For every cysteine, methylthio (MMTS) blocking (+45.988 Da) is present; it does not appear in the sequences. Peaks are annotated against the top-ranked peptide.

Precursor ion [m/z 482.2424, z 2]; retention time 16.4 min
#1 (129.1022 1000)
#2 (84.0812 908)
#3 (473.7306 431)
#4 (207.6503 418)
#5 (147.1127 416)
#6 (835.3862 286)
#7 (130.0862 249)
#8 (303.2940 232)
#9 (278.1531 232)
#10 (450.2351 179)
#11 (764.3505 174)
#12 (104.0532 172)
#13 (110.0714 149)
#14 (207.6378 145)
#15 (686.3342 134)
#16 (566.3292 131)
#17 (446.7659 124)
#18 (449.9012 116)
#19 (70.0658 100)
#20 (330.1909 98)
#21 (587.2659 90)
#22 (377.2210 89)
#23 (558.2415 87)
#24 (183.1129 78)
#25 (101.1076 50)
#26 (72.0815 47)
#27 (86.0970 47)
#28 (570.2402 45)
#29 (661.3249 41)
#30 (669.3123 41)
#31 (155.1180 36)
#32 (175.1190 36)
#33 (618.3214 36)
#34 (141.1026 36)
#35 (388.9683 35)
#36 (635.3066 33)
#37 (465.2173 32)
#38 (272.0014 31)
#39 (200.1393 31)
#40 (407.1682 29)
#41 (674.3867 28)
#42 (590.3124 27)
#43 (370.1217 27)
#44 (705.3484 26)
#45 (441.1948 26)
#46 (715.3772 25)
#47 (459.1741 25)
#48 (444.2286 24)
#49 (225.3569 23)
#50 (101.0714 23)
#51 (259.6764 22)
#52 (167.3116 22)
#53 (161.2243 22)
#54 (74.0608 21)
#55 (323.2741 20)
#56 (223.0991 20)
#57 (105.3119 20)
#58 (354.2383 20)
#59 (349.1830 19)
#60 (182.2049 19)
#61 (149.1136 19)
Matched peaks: 72.0815 = immonium V, 84.0812 = immonium K-NH3, 101.1076 = a1+, 104.0532 = immonium M, 129.1022 = y1-H2O+, 130.0862 = y1-NH3+, 147.1127 = y1+, 183.1129 = b2-NH3+, 200.1393 = b2+, 278.1531 = y2+, 377.2210 = y3+, 441.1948 = b4-NH3+, 459.1741 = int. AEEE, 473.7306 = precursor-NH3++, 570.2402 = b5-NH3+, 587.2659 = b5+, 635.3066 = y5+, 669.3123 = b6-NH3+, 686.3342 = b6+, 764.3505 = y6+, 835.3862 = y7+
Top hit: KAEEEVMK (confident)
Elemental formula: C40H70N10O15S; Monoisotopic mass: 962.4743 Da; Matched intensity: 64%; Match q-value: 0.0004; From protein: Telomere-associated protein RIF1 (Rif1, Q6PR54); Residues: 1575-1582; Species: Mus musculus; Precursor neutral mass: 962.470 Da; Residues the ladder does not order: none

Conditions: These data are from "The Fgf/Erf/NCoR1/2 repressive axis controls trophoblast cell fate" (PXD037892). Origin (species): Mus musculus. Sample conditions: strain: TSGFP trophoblast stem cell line; material: trophoblast stem cells; genotype: Tbl1x-3xFlag overexpression; treatment: PD0325901; dose: 3 µM; extract: anti-FLAG co-immunoprecipitation of nuclear extract, on-bead digest; method: Q Exactive HF. Protease for the digest: trypsin. Dissociation method: HCD.